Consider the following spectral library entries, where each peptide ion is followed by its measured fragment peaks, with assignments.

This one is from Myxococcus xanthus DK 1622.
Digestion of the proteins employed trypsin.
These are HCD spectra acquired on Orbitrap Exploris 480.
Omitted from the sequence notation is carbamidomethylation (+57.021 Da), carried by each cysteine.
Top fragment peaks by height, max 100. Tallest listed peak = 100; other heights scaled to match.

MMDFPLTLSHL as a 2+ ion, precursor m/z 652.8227
263.089|30.5% b2
263.140|19.6%
269.161|21.2% y2
312.191|10.4% PLT internal
338.180|9.5% y3-18
355.069|11.8%
356.193|21.6% y3
360.030|11.4%
378.115|79.6% b3
390.733|13.5% y7^2
424.195|11.8%
429.093|10.9%
430.093|11.0%
464.269|12.3% y8^2
469.280|14.1% y4
473.345|13.8%
497.193|15.8%
549.247|9.2%
555.353|15.3%
570.326|15.0% y5
573.354|8.9%
604.331|11.6%
649.360|11.0%
736.349|10.8%
762.459|14.5% y7-18
771.380|9.9%
771.872|10.5%
780.463|100.0% y7
847.383|21.8%
876.455|11.1%
893.485|14.5%
927.533|21.7% y8
1042.554|59.4% y9
1173.593|18.5% y10
ID confidence: confident

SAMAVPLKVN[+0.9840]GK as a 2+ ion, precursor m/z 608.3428
272.172|27.3%
290.117|24.8% b3
302.153|4.2% MAV internal
311.171|3.3%
318.114|3.5%
319.108|4.4%
319.162|7.1% y3
329.183|5.2%
333.160|6.9% a4
339.241|6.0% PLK internal
343.144|5.8% b4-18
360.199|6.8%
361.153|41.5% b4
362.200|18.7%
365.218|4.3%
372.133|3.3%
378.735|9.4% y7^2
385.137|2.8%
390.145|4.2%
391.207|3.4%
395.168|4.9%
396.164|13.4%
415.201|3.9%
418.232|8.2% y4
427.239|3.2%
428.272|3.9% y8^2
432.227|5.3% a5
438.309|6.9% VPLK internal
446.222|8.0%
460.222|10.6% b5
461.261|5.9%
468.733|2.8%
474.731|7.6%
477.241|10.3%
502.269|6.1%
515.333|3.4%
515.748|3.1%
529.305|7.5% y10^2
535.240|4.4%
535.734|6.4%
536.225|3.1%
544.238|14.1%
544.747|5.7%
546.329|4.0% y5
551.791|3.3%
553.334|10.1% PLKVN[+0.9840] internal
565.273|5.1%
568.776|5.4%
569.979|2.9%
580.396|4.6%
586.375|7.6%
587.366|4.1%
590.339|18.4%
598.805|14.5%
599.285|27.7%
599.778|16.1%
605.817|4.3%
614.798|9.2%
661.374|3.8%
668.334|3.4%
671.346|4.1%
685.417|6.1%
686.439|2.9%
696.884|4.5%
726.379|20.4%
728.335|11.9%
737.390|3.4%
738.448|8.7%
744.377|2.7%
749.401|7.6%
752.878|3.1%
756.462|100.0% y7
783.380|3.0%
788.400|3.4%
789.401|4.4%
794.386|4.1%
805.391|6.5%
825.454|2.8%
829.423|3.6%
832.414|3.5%
853.475|6.7%
855.529|18.7% y8
856.402|6.0%
857.422|4.7%
874.448|2.9%
890.452|6.4%
891.431|10.0%
897.521|3.4% b9
918.490|3.4%
926.575|13.8% y9
927.564|5.4%
948.460|10.0%
969.487|3.5%
970.496|5.5%
979.519|4.2%
999.552|4.1%
1002.515|3.5%
1003.530|6.7%
1012.560|3.9% b10
1057.612|4.1% y10
ID confidence: fairly confident

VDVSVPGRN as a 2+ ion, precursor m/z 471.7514
251.150|8.5%
255.145|3.4%
268.166|9.5%
269.155|1.8%
271.656|1.8% y5^2
284.125|5.6% DVS-18 internal
286.178|2.0% a3
288.171|1.0%
290.162|1.2%
294.157|1.1%
302.135|3.2% DVS internal
311.183|3.1% PGR internal
314.172|8.9% b3
316.165|1.0%
329.194|6.8%
333.193|6.3%
346.185|2.2% y3
352.197|1.1%
355.198|1.5%
356.194|1.8% y7-17^2
359.196|1.1%
365.179|3.0%
368.220|2.1%
373.207|1.2% a4
383.193|30.5% b4-18
401.204|8.6% b4
426.209|13.0% y4-17
443.236|100.0% y4
454.270|2.4%
475.241|1.2%
480.255|1.2%
482.262|3.8% b5-18
492.259|1.8%
499.788|1.3%
500.279|1.2%
510.268|1.3%
515.295|2.3%
525.273|2.2% y5-17
542.305|14.9% y5
581.341|1.3%
591.329|3.2%
594.311|1.3%
609.334|3.5%
611.328|1.3% y6-18
612.311|4.4% y6-17
614.364|1.2%
629.337|58.4% y6
644.353|1.1%
691.378|8.8%
701.392|1.7%
711.377|2.6% y7-17
728.405|27.7% y7
731.370|2.3%
773.391|2.4%
804.458|3.7%
826.403|1.2% y8-17
843.431|18.6% y8
ID confidence: confident

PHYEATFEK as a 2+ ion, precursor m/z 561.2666
258.145|11.8% y2-18
273.135|5.8% HY-28 internal
276.156|10.7% y2
277.118|3.3% FE internal
277.154|1.5%
284.160|1.2%
293.114|2.8% YE internal
301.129|7.5% HY internal
302.137|1.5% EAT internal
350.158|1.2% b6^2
364.152|3.3% YEA internal
371.162|1.2%
378.166|1.6% TFE internal
387.205|1.8%
398.182|7.8% b3
403.198|1.0%
423.224|11.6% y3
430.172|2.8% HYE internal
431.187|1.8%
447.187|2.8%
449.202|2.0% EATF internal
451.231|2.3%
458.168|2.6%
465.201|2.5% YEAT internal
492.284|3.2%
501.213|1.8% HYEA internal
503.732|4.5% y8-18^2
512.664|1.2%
512.740|100.0% y8^2
513.340|1.8%
517.732|26.6%
524.272|6.6% y4
527.220|4.1% b4
529.289|2.7%
530.757|1.0%
537.750|2.5%
538.260|1.1%
543.285|1.2%
543.751|1.7%
552.260|11.5% prec-18^2
566.259|2.6%
570.272|1.6%
578.245|1.5%
579.313|1.1%
584.257|3.4%
587.401|1.1%
594.256|2.8%
595.311|12.8% y5
598.254|4.4% b5
600.331|1.3%
602.257|3.1%
612.266|2.4%
636.336|5.5%
655.315|1.1%
661.327|2.0%
663.326|1.0%
681.299|6.8% b6-18
691.327|1.1%
699.305|8.5% b6
706.339|2.6% y6-18
710.400|1.4%
713.326|1.1%
721.330|1.5%
724.350|21.2% y6
731.321|2.3%
741.312|2.8%
749.327|3.4%
750.321|1.5%
759.314|2.1%
775.414|2.5%
787.420|1.3%
817.398|1.2%
818.391|3.9%
828.369|5.5% b7-18
829.392|1.5%
846.369|8.5% b7
847.396|2.8%
851.384|1.0%
860.364|1.8%
869.404|5.9% y7-18
878.362|5.4%
879.382|2.2%
887.415|93.0% y7
896.382|1.5%
900.510|1.4%
903.492|10.6%
906.456|2.9%
916.539|1.0%
930.498|1.2%
947.431|1.4% a8
957.419|1.8% b8-18
975.420|7.3% b8
993.467|1.6%
1006.473|1.5% y8-18
1007.499|2.8%
1024.472|15.8% y8
1034.459|1.2%
ID confidence: confident